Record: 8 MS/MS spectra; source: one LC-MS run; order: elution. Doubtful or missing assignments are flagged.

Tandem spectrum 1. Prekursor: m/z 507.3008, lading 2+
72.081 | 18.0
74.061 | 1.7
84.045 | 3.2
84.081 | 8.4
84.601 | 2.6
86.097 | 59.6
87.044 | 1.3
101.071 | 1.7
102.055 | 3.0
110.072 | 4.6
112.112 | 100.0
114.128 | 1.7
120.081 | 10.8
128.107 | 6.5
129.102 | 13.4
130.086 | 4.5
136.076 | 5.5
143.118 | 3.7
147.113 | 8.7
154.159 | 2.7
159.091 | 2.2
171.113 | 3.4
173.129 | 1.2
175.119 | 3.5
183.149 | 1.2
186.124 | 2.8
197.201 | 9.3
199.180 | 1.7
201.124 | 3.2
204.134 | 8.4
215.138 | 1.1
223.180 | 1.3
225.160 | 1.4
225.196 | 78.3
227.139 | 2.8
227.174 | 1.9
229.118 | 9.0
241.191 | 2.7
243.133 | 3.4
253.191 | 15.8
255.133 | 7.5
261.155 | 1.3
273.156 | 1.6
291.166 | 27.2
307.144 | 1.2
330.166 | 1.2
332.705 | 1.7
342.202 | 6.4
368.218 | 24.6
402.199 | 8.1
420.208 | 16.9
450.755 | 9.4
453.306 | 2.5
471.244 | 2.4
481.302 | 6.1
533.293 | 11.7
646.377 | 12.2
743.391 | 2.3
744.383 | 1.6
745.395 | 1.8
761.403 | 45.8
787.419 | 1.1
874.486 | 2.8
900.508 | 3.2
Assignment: (+26.02)-ILDLIESGK
Estimated probability: 75%
Not ruled out: none in contention
Marked peaks:
72.081 | 18.0 ?
74.061 | 1.7 ?
84.045 | 3.2 immonium E-H2O
84.081 | 8.4 immonium K-NH3
84.601 | 2.6 ?
86.097 | 59.6 immonium L/I
87.044 | 1.3 ?
101.071 | 1.7 ?
102.055 | 3.0 immonium E
110.072 | 4.6 ?
112.112 | 100.0 a1
114.128 | 1.7 ?
120.081 | 10.8 ?
128.107 | 6.5 ?
129.102 | 13.4 y1-H2O
130.086 | 4.5 y1-NH3
136.076 | 5.5 ?
143.118 | 3.7 ?
147.113 | 8.7 y1
154.159 | 2.7 ?
159.091 | 2.2 ?
171.113 | 3.4 ?
173.129 | 1.2 ?
175.119 | 3.5 ?
183.149 | 1.2 ?
186.124 | 2.8 y2-H2O
197.201 | 9.3 ?
199.180 | 1.7 internal-LI-CO
201.124 | 3.2 internal-LD-CO
204.134 | 8.4 y2
215.138 | 1.1 internal-IE-CO
223.180 | 1.3 ?
225.160 | 1.4 ?
225.196 | 78.3 a2
227.139 | 2.8 ?
227.174 | 1.9 internal-LI
229.118 | 9.0 internal-LD
241.191 | 2.7 ?
243.133 | 3.4 internal-IE
253.191 | 15.8 b2
255.133 | 7.5 ?
261.155 | 1.3 ?
273.156 | 1.6 y3-H2O
291.166 | 27.2 y3
307.144 | 1.2 ?
330.166 | 1.2 internal-IES
332.705 | 1.7 ?
342.202 | 6.4 internal-LDL
368.218 | 24.6 b3
402.199 | 8.1 y4-H2O
420.208 | 16.9 y4
450.755 | 9.4 ?
453.306 | 2.5 a4
471.244 | 2.4 internal-DLIE
481.302 | 6.1 b4
533.293 | 11.7 y5
646.377 | 12.2 y6
743.391 | 2.3 y7-H2O
744.383 | 1.6 y7-NH3
745.395 | 1.8 ?
761.403 | 45.8 y7
787.419 | 1.1 ?
874.486 | 2.8 y8
900.508 | 3.2 ?

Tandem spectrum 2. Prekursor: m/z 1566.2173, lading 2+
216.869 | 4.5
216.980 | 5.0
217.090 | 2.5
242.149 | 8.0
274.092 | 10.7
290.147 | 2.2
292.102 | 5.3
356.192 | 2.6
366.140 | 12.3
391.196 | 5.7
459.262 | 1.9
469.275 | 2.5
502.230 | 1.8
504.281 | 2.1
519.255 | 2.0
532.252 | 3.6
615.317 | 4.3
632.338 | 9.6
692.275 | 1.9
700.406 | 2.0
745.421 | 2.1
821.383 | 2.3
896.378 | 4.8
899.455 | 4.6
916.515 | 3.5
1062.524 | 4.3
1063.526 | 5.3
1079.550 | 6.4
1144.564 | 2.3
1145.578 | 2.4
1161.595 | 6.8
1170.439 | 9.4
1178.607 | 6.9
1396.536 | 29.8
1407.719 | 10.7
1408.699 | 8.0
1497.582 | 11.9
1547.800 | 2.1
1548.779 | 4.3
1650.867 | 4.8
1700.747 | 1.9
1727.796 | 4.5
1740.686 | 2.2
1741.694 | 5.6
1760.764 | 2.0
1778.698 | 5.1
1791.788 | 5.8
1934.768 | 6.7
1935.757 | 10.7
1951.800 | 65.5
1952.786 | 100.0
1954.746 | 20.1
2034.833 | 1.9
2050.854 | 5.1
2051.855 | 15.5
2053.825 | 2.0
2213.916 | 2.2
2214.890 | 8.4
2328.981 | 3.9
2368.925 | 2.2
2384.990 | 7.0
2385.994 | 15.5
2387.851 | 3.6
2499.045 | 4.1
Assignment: LQLNYLGNYVPN(+0.98)GWTPEGGC(+57.02)GFC(+57.02)NQDR at M+1
Estimated probability: 90%
Not ruled out: none in contention
Marked peaks:
216.869 | 4.5 ?
216.980 | 5.0 ?
217.090 | 2.5 ?
242.149 | 8.0 b2
274.092 | 10.7 ?
290.147 | 2.2 y2
292.102 | 5.3 ?
356.192 | 2.6 internal-QLN
366.140 | 12.3 ?
391.196 | 5.7 internal-LNY
459.262 | 1.9 ?
469.275 | 2.5 b4
502.230 | 1.8 ?
504.281 | 2.1 internal-LNYL
519.255 | 2.0 internal-QLNY
532.252 | 3.6 y4
615.317 | 4.3 b5-NH3
632.338 | 9.6 b5
692.275 | 1.9 y5
700.406 | 2.0 ?
745.421 | 2.1 b6
821.383 | 2.3 ?
896.378 | 4.8 y7
899.455 | 4.6 b8-NH3
916.515 | 3.5 ?
1062.524 | 4.3 b9-NH3
1063.526 | 5.3 b9-NH3 iso1
1079.550 | 6.4 b9
1144.564 | 2.3 ?
1145.578 | 2.4 ?
1161.595 | 6.8 b10-NH3
1170.439 | 9.4 y10
1178.607 | 6.9 b10
1396.536 | 29.8 y12
1407.719 | 10.7 ?
1408.699 | 8.0 ?
1497.582 | 11.9 y13
1547.800 | 2.1 ?
1548.779 | 4.3 ?
1650.867 | 4.8 ?
1700.747 | 1.9 ?
1727.796 | 4.5 ?
1740.686 | 2.2 y15
1741.694 | 5.6 y15 iso1
1760.764 | 2.0 ?
1778.698 | 5.1 ?
1791.788 | 5.8 ?
1934.768 | 6.7 y17-H2O
1935.757 | 10.7 y17-NH3
1951.800 | 65.5 ?
1952.786 | 100.0 y17
1954.746 | 20.1 ?
2034.833 | 1.9 y18-NH3
2050.854 | 5.1 ?
2051.855 | 15.5 y18
2053.825 | 2.0 ?
2213.916 | 2.2 ?
2214.890 | 8.4 y19
2328.981 | 3.9 y20
2368.925 | 2.2 y21-NH3
2384.990 | 7.0 ?
2385.994 | 15.5 y21
2387.851 | 3.6 ?
2499.045 | 4.1 y22

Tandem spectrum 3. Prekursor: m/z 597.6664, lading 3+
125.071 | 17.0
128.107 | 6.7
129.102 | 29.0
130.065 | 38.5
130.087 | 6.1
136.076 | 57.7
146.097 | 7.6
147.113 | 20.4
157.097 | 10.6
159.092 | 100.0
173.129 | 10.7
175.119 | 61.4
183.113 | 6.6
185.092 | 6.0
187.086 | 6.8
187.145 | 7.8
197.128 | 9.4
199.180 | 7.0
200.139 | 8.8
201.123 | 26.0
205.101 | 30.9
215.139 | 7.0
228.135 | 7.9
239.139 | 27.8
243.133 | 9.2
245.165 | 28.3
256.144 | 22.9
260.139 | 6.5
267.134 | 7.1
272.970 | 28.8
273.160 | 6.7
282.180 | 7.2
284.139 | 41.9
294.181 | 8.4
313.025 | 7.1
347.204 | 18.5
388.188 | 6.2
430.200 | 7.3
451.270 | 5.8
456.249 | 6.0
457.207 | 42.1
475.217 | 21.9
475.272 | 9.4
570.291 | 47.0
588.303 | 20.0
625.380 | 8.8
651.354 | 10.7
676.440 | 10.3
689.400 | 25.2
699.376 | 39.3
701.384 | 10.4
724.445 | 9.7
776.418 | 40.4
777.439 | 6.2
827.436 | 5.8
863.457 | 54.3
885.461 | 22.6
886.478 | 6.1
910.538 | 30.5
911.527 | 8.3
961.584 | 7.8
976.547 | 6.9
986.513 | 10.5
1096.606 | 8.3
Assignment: (+26.02)-VFDSLLNLSSTLQATR
Estimated probability: 90%
Not ruled out: none in contention
Marked peaks:
125.071 | 17.0 ?
128.107 | 6.7 ?
129.102 | 29.0 ?
130.065 | 38.5 ?
130.087 | 6.1 ?
136.076 | 57.7 ?
146.097 | 7.6 ?
147.113 | 20.4 ?
157.097 | 10.6 ?
159.092 | 100.0 ?
173.129 | 10.7 ?
175.119 | 61.4 y1
183.113 | 6.6 ?
185.092 | 6.0 ?
187.086 | 6.8 ?
187.145 | 7.8 ?
197.128 | 9.4 ?
199.180 | 7.0 ?
200.139 | 8.8 ?
201.123 | 26.0 ?
205.101 | 30.9 ?
215.139 | 7.0 ?
228.135 | 7.9 ?
239.139 | 27.8 ?
243.133 | 9.2 ?
245.165 | 28.3 a2
256.144 | 22.9 ?
260.139 | 6.5 ?
267.134 | 7.1 ?
272.970 | 28.8 ?
273.160 | 6.7 b2
282.180 | 7.2 ?
284.139 | 41.9 ?
294.181 | 8.4 ?
313.025 | 7.1 ?
347.204 | 18.5 y3
388.188 | 6.2 b3
430.200 | 7.3 ?
451.270 | 5.8 ?
456.249 | 6.0 ?
457.207 | 42.1 b4-H2O
475.217 | 21.9 b4
475.272 | 9.4 y4
570.291 | 47.0 b5-H2O
588.303 | 20.0 b5
625.380 | 8.8 ?
651.354 | 10.7 ?
676.440 | 10.3 ?
689.400 | 25.2 y6
699.376 | 39.3 ?
701.384 | 10.4 b6
724.445 | 9.7 ?
776.418 | 40.4 y7
777.439 | 6.2 ?
827.436 | 5.8 ?
863.457 | 54.3 y8
885.461 | 22.6 ?
886.478 | 6.1 ?
910.538 | 30.5 ?
911.527 | 8.3 ?
961.584 | 7.8 ?
976.547 | 6.9 y9
986.513 | 10.5 ?
1096.606 | 8.3 ?

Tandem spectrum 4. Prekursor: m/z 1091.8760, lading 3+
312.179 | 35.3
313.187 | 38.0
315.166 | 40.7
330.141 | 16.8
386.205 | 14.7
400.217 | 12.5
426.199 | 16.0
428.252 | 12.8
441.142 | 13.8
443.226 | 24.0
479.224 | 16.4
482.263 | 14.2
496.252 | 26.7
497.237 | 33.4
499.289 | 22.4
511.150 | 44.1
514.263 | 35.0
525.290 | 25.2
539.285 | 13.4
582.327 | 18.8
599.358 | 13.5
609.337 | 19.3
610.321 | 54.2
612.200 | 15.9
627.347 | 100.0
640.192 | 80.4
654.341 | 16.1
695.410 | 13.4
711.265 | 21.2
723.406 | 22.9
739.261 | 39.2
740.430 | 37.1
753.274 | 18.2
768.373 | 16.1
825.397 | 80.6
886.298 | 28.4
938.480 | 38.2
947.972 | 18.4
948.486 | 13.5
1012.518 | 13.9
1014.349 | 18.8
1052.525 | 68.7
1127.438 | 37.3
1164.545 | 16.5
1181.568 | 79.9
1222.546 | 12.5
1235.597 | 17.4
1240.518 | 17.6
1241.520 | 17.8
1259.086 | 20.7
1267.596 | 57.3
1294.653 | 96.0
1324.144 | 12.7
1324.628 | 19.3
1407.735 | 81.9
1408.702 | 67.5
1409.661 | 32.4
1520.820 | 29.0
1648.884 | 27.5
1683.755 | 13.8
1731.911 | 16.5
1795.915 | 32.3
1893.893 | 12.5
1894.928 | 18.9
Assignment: ALQSNIIPFC(+47.98)DEVM(+15.99)QLLLENLGNENVHR
Estimated probability: 85%
Not ruled out: none in contention
Marked peaks:
312.179 | 35.3 y2
313.187 | 38.0 b3
315.166 | 40.7 internal-SNI
330.141 | 16.8 internal-QSN
386.205 | 14.7 ?
400.217 | 12.5 b4
426.199 | 16.0 ?
428.252 | 12.8 internal-SNII
441.142 | 13.8 ?
443.226 | 24.0 internal-LQSN
479.224 | 16.4 ?
482.263 | 14.2 ?
496.252 | 26.7 b5-H2O
497.237 | 33.4 b5-NH3
499.289 | 22.4 ?
511.150 | 44.1 internal-PFC(+47.98)D
514.263 | 35.0 b5
525.290 | 25.2 y4
539.285 | 13.4 ?
582.327 | 18.8 ?
599.358 | 13.5 ?
609.337 | 19.3 b6-H2O
610.321 | 54.2 b6-NH3
612.200 | 15.9 ?
627.347 | 100.0 b6
640.192 | 80.4 internal-PFC(+47.98)DE
654.341 | 16.1 ?
695.410 | 13.4 ?
711.265 | 21.2 ?
723.406 | 22.9 b7-NH3
739.261 | 39.2 internal-PFC(+47.98)DEV
740.430 | 37.1 b7
753.274 | 18.2 ?
768.373 | 16.1 y6
825.397 | 80.6 y7
886.298 | 28.4 ?
938.480 | 38.2 y8
947.972 | 18.4 ?
948.486 | 13.5 ?
1012.518 | 13.9 y17++
1014.349 | 18.8 ?
1052.525 | 68.7 y9
1127.438 | 37.3 ?
1164.545 | 16.5 y10-NH3
1181.568 | 79.9 y10
1222.546 | 12.5 ?
1235.597 | 17.4 y21-CH4SO++
1240.518 | 17.6 ?
1241.520 | 17.8 ?
1259.086 | 20.7 y21-NH3++
1267.596 | 57.3 y21++
1294.653 | 96.0 y11
1324.144 | 12.7 ?
1324.628 | 19.3 ?
1407.735 | 81.9 y12
1408.702 | 67.5 ?
1409.661 | 32.4 ?
1520.820 | 29.0 y13
1648.884 | 27.5 y14
1683.755 | 13.8 ?
1731.911 | 16.5 y15-CH4SO
1795.915 | 32.3 y15
1893.893 | 12.5 ?
1894.928 | 18.9 ?

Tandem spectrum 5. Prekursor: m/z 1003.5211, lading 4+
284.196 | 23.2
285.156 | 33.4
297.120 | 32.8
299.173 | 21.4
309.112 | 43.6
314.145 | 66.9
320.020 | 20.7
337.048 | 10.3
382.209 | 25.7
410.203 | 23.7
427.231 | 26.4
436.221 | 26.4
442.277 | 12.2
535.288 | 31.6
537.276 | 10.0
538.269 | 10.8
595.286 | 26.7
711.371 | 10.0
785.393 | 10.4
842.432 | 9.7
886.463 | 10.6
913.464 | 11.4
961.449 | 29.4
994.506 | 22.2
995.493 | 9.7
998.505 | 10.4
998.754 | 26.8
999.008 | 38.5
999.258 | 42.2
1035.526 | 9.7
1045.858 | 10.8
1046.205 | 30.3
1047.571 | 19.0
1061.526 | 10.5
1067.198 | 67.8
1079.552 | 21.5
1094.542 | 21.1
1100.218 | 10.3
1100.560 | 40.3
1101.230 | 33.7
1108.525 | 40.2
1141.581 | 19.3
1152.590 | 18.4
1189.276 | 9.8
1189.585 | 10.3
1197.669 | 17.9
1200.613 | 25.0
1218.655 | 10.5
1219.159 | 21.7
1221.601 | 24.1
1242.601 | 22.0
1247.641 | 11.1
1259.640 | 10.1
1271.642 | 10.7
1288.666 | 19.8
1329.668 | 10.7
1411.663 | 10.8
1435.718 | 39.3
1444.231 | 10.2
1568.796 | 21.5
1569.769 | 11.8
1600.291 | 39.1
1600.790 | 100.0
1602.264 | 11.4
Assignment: QNALQGVVPSETEDLNVEHLQM(+15.99)LLLIFHNFTETGR at M+2
Estimated probability: 45%
Not ruled out: QNALQGVVPSETEDLN(+0.98)VEHLQM(+15.99)LLLIFHNFTETGR at M+1 10%
A deamidated peptide is hard to tell from a heavier isotope of the unmodified one.
Marked peaks, assuming the first:
284.196 | 23.2 ?
285.156 | 33.4 internal-QGV
297.120 | 32.8 b3-NH3
299.173 | 21.4 internal-NAL
309.112 | 43.6 ?
314.145 | 66.9 b3
320.020 | 20.7 ?
337.048 | 10.3 ?
382.209 | 25.7 ?
410.203 | 23.7 b4-NH3
427.231 | 26.4 b4
436.221 | 26.4 ?
442.277 | 12.2 ?
535.288 | 31.6 ?
537.276 | 10.0 b5-H2O
538.269 | 10.8 b5-NH3
595.286 | 26.7 b6-NH3
711.371 | 10.0 b7
785.393 | 10.4 ?
842.432 | 9.7 ?
886.463 | 10.6 ?
913.464 | 11.4 ?
961.449 | 29.4 y8
994.506 | 22.2 ?
995.493 | 9.7 ?
998.505 | 10.4 p-H2O++++
998.754 | 26.8 p-NH3++++
999.008 | 38.5 p-NH3++++ iso1
999.258 | 42.2 p-NH3++++ iso2
1035.526 | 9.7 ?
1045.858 | 10.8 ?
1046.205 | 30.3 ?
1047.571 | 19.0 ?
1061.526 | 10.5 ?
1067.198 | 67.8 y27+++
1079.552 | 21.5 ?
1094.542 | 21.1 ?
1100.218 | 10.3 y28+++
1100.560 | 40.3 b29+++
1101.230 | 33.7 ?
1108.525 | 40.2 y9
1141.581 | 19.3 ?
1152.590 | 18.4 ?
1189.276 | 9.8 ?
1189.585 | 10.3 ?
1197.669 | 17.9 ?
1200.613 | 25.0 ?
1218.655 | 10.5 ?
1219.159 | 21.7 ?
1221.601 | 24.1 y10
1242.601 | 22.0 ?
1247.641 | 11.1 ?
1259.640 | 10.1 ?
1271.642 | 10.7 ?
1288.666 | 19.8 ?
1329.668 | 10.7 b24-NH3++
1411.663 | 10.8 ?
1435.718 | 39.3 ?
1444.231 | 10.2 ?
1568.796 | 21.5 ?
1569.769 | 11.8 ?
1600.291 | 39.1 y27++
1600.790 | 100.0 y27++ iso1
1602.264 | 11.4 ?

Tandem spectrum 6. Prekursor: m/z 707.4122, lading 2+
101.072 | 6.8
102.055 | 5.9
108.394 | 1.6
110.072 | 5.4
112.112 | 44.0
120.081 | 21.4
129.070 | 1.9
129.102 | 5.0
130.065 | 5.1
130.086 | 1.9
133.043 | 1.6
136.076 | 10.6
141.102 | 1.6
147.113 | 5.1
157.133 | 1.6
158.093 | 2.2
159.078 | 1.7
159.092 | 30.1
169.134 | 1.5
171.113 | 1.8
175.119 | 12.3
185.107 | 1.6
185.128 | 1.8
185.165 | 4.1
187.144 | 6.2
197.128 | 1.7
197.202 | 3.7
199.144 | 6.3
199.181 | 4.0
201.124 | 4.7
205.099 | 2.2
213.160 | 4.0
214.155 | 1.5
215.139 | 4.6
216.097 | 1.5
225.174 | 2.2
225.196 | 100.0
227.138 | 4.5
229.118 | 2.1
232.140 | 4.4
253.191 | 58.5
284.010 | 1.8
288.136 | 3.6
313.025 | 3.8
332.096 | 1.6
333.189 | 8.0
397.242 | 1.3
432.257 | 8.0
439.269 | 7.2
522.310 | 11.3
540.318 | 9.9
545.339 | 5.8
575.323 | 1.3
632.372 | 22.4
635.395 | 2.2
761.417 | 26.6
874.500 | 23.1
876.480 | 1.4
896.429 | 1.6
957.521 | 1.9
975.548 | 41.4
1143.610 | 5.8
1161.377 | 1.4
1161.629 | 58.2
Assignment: (+26.02)-LLWTLESLVTGR
Estimated probability: 80%
Not ruled out: none in contention
Marked peaks:
101.072 | 6.8 ?
102.055 | 5.9 immonium E
108.394 | 1.6 ?
110.072 | 5.4 ?
112.112 | 44.0 a1
120.081 | 21.4 ?
129.070 | 1.9 ?
129.102 | 5.0 ?
130.065 | 5.1 ?
130.086 | 1.9 ?
133.043 | 1.6 ?
136.076 | 10.6 ?
141.102 | 1.6 ?
147.113 | 5.1 ?
157.133 | 1.6 ?
158.093 | 2.2 y1-NH3
159.078 | 1.7 internal-TG
159.092 | 30.1 immonium W
169.134 | 1.5 ?
171.113 | 1.8 ?
175.119 | 12.3 y1
185.107 | 1.6 ?
185.128 | 1.8 ?
185.165 | 4.1 internal-LV-CO
187.144 | 6.2 internal-TL-CO
197.128 | 1.7 internal-TL-H2O
197.202 | 3.7 ?
199.144 | 6.3 ?
199.181 | 4.0 ?
201.124 | 4.7 internal-SL
205.099 | 2.2 ?
213.160 | 4.0 internal-LV
214.155 | 1.5 ?
215.139 | 4.6 internal-TL
216.097 | 1.5 ?
225.174 | 2.2 ?
225.196 | 100.0 a2
227.138 | 4.5 ?
229.118 | 2.1 ?
232.140 | 4.4 y2
253.191 | 58.5 b2
284.010 | 1.8 ?
288.136 | 3.6 internal-WT
313.025 | 3.8 ?
332.096 | 1.6 ?
333.189 | 8.0 y3
397.242 | 1.3 ?
432.257 | 8.0 y4
439.269 | 7.2 b3
522.310 | 11.3 b4-H2O
540.318 | 9.9 b4
545.339 | 5.8 y5
575.323 | 1.3 ?
632.372 | 22.4 y6
635.395 | 2.2 b5-H2O
761.417 | 26.6 y7
874.500 | 23.1 y8
876.480 | 1.4 ?
896.429 | 1.6 ?
957.521 | 1.9 ?
975.548 | 41.4 y9
1143.610 | 5.8 y10-H2O
1161.377 | 1.4 ?
1161.629 | 58.2 y10

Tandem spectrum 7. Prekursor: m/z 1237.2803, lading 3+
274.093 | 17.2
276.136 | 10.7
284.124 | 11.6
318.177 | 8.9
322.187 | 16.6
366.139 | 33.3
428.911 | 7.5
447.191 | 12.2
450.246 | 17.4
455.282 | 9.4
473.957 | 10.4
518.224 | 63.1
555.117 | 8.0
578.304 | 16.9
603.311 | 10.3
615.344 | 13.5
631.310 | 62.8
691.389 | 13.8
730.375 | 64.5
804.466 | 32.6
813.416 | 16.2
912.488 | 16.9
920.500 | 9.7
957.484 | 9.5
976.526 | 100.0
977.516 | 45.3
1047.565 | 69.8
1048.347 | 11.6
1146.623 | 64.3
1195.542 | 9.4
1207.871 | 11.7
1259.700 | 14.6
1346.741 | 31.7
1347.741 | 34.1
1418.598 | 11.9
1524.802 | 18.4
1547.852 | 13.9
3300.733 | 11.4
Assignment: DPAYAIVTVDDC(+57.02)DQGANGDIASLSIVAGDLLQQFR at M+2
Estimated probability: 60%
Not ruled out: DPAYAIVTVDDC(+57.02)DQGAN(+0.98)GDIASLSIVAGDLLQQFR at M+1 30%
A deamidated peptide is hard to tell from a heavier isotope of the unmodified one.
Marked peaks, assuming the first:
274.093 | 17.2 ?
276.136 | 10.7 internal-QF
284.124 | 11.6 b3
318.177 | 8.9 ?
322.187 | 16.6 y2
366.139 | 33.3 ?
428.911 | 7.5 ?
447.191 | 12.2 b4
450.246 | 17.4 y3
455.282 | 9.4 ?
473.957 | 10.4 ?
518.224 | 63.1 b5
555.117 | 8.0 ?
578.304 | 16.9 y4
603.311 | 10.3 a6
615.344 | 13.5 ?
631.310 | 62.8 b6
691.389 | 13.8 y5
730.375 | 64.5 b7
804.466 | 32.6 y6
813.416 | 16.2 b8-H2O
912.488 | 16.9 b9-H2O
920.500 | 9.7 ?
957.484 | 9.5 ?
976.526 | 100.0 y8
977.516 | 45.3 ?
1047.565 | 69.8 y9
1048.347 | 11.6 ?
1146.623 | 64.3 y10
1195.542 | 9.4 ?
1207.871 | 11.7 ?
1259.700 | 14.6 y11
1346.741 | 31.7 y12
1347.741 | 34.1 y12 iso1
1418.598 | 11.9 ?
1524.802 | 18.4 ?
1547.852 | 13.9 ?
3300.733 | 11.4 ?

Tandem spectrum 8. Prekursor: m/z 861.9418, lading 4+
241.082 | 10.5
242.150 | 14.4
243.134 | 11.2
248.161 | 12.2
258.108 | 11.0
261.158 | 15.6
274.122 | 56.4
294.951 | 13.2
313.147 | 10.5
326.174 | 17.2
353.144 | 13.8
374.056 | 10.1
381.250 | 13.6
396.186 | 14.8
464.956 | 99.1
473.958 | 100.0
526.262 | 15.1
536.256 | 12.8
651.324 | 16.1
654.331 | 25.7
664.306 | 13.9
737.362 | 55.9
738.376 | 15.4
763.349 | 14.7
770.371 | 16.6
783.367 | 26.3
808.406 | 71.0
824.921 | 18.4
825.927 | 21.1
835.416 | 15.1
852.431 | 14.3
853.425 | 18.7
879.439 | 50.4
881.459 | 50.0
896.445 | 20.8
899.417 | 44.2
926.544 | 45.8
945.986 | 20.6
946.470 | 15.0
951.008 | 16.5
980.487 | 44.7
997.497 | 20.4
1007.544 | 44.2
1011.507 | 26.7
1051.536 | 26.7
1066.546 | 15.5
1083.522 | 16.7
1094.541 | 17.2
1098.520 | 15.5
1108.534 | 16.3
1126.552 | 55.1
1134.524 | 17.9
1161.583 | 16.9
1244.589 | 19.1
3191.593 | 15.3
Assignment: AKLDNNKELAFFAN(+0.98)ALEEVSIETIEAGFMTK
Estimated probability: 30%
Not ruled out: AKLDN(+0.98)NKELAFFANALEEVSIETIEAGFMTK 30%; AKLDNN(+0.98)KELAFFANALEEVSIETIEAGFMTK 25%
The fragments leave the site open.
Marked peaks, assuming the first:
241.082 | 10.5 ?
242.150 | 14.4 ?
243.134 | 11.2 ?
248.161 | 12.2 y2
258.108 | 11.0 internal-AN(+0.98)A
261.158 | 15.6 ?
274.122 | 56.4 ?
294.951 | 13.2 ?
313.147 | 10.5 ?
326.174 | 17.2 ?
353.144 | 13.8 ?
374.056 | 10.1 ?
381.250 | 13.6 ?
396.186 | 14.8 ?
464.956 | 99.1 ?
473.958 | 100.0 ?
526.262 | 15.1 y4
536.256 | 12.8 ?
651.324 | 16.1 ?
654.331 | 25.7 y6
664.306 | 13.9 ?
737.362 | 55.9 ?
738.376 | 15.4 ?
763.349 | 14.7 ?
770.371 | 16.6 ?
783.367 | 26.3 y7
808.406 | 71.0 ?
824.921 | 18.4 b15++
825.927 | 21.1 ?
835.416 | 15.1 ?
852.431 | 14.3 ?
853.425 | 18.7 ?
879.439 | 50.4 y8-NH3
881.459 | 50.0 b16++
896.445 | 20.8 y8
899.417 | 44.2 ?
926.544 | 45.8 ?
945.986 | 20.6 b17++
946.470 | 15.0 ?
951.008 | 16.5 ?
980.487 | 44.7 y9-NH3
997.497 | 20.4 y9
1007.544 | 44.2 ?
1011.507 | 26.7 ?
1051.536 | 26.7 b19-NH3++
1066.546 | 15.5 b29+++
1083.522 | 16.7 ?
1094.541 | 17.2 b20-H2O++
1098.520 | 15.5 ?
1108.534 | 16.3 y10-H2O
1126.552 | 55.1 y10
1134.524 | 17.9 ?
1161.583 | 16.9 ?
1244.589 | 19.1 ?
3191.593 | 15.3 ?

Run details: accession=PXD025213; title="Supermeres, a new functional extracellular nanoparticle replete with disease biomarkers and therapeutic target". The sample originates from Homo sapiens. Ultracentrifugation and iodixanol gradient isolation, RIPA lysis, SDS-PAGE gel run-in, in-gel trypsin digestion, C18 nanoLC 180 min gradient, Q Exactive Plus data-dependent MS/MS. Digestion was done with trypsin. Fragmentation was carried out by HCD, with Q Exactive Plus as the instrument.